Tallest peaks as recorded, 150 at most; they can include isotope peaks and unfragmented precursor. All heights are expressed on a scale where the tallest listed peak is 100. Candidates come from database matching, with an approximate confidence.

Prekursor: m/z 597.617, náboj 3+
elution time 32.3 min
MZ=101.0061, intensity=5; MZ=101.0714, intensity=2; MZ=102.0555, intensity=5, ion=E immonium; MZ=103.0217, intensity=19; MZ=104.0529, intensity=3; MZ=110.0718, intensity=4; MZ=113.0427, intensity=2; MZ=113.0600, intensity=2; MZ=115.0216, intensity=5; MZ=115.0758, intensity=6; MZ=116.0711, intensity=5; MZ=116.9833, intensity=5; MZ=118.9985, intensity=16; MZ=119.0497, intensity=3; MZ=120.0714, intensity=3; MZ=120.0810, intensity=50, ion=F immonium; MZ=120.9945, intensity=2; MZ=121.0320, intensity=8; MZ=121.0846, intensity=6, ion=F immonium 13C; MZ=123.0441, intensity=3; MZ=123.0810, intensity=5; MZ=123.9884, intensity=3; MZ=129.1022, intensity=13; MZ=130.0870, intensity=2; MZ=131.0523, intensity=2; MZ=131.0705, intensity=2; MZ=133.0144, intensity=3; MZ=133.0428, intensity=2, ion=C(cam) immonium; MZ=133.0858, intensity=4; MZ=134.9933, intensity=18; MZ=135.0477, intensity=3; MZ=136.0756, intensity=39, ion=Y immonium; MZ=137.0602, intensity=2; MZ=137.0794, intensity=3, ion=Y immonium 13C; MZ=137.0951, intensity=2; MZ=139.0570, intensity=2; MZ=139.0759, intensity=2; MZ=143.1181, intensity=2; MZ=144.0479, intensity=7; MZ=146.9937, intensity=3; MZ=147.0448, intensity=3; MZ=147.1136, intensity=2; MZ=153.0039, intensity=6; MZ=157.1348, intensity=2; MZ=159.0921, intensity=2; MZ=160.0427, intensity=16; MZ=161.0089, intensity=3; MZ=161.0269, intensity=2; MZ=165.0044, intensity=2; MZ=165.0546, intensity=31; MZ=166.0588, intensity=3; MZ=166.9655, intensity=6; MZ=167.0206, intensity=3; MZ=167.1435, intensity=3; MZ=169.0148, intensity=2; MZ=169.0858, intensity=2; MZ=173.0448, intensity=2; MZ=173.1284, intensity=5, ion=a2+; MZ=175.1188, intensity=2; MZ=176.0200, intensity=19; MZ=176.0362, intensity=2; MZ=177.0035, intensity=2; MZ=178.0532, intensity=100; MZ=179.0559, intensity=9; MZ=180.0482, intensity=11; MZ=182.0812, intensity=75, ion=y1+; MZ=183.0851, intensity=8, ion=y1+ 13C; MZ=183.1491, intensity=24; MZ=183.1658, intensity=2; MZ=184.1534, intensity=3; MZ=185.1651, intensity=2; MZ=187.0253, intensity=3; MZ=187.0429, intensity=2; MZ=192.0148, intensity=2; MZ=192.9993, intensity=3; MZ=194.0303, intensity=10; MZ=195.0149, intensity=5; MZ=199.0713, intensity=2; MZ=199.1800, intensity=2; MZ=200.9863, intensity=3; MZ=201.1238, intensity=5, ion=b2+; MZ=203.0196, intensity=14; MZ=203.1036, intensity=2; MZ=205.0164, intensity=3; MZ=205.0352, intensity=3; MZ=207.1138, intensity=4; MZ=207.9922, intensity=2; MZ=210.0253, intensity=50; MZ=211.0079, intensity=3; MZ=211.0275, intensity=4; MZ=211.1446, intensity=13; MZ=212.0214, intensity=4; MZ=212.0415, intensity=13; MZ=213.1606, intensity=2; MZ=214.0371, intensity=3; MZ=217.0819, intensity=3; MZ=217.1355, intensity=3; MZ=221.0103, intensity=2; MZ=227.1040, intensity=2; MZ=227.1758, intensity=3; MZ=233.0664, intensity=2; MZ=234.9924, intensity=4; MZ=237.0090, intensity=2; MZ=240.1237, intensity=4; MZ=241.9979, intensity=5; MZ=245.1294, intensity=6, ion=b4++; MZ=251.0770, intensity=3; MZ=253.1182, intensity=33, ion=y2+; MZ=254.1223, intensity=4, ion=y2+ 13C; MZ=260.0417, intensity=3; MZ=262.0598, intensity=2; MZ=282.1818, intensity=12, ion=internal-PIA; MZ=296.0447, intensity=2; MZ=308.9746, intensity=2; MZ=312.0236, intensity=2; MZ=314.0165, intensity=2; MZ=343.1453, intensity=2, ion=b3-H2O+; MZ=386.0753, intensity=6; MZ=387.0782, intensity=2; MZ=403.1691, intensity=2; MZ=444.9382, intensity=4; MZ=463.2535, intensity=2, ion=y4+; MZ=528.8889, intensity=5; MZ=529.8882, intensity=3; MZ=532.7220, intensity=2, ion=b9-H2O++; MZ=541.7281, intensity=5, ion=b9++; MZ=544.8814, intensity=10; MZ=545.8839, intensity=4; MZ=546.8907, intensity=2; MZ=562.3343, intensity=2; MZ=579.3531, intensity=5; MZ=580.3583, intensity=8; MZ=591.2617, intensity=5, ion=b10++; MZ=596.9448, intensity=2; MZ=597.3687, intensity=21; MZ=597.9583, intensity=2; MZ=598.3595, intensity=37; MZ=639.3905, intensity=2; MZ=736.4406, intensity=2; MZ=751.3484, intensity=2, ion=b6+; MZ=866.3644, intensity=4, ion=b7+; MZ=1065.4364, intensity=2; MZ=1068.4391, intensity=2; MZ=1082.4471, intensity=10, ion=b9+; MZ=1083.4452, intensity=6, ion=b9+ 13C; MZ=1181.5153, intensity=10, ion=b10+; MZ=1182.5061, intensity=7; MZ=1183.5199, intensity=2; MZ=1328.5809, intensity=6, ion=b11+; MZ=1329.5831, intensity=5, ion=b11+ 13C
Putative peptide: LSC(cam)KDFDSEVFPIAY (0.99)
Modifications: carbamidomethylation on C3
Formula: C82H119N17O26S
Matched intensity: 29%
Cleavages seen: 9 of 14
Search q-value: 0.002
Protein match: Immunoglobulin heavy variable V15-2 (Ighv15-2, A0A0A6YX72)
Organism: Mus musculus
Precursor neutral mass: 1789.829 Da
Specificity: one end was not made by the enzyme
Residues the ladder does not order: L1-S2, C3-K4, D5-F6, S8-E9, P12-I13

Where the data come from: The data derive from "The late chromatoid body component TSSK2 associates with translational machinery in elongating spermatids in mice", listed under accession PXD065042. The sample was obtained from Mus musculus. Recorded for this sample: strain: C57BL/6; material: testis lysate; treatment: anti-TSSK2 immunoprecipitation; extract: co-immunoprecipitation on Protein G beads. Proteins were digested with trypsin. Instrument = Q Exactive HF; fragmentation = HCD.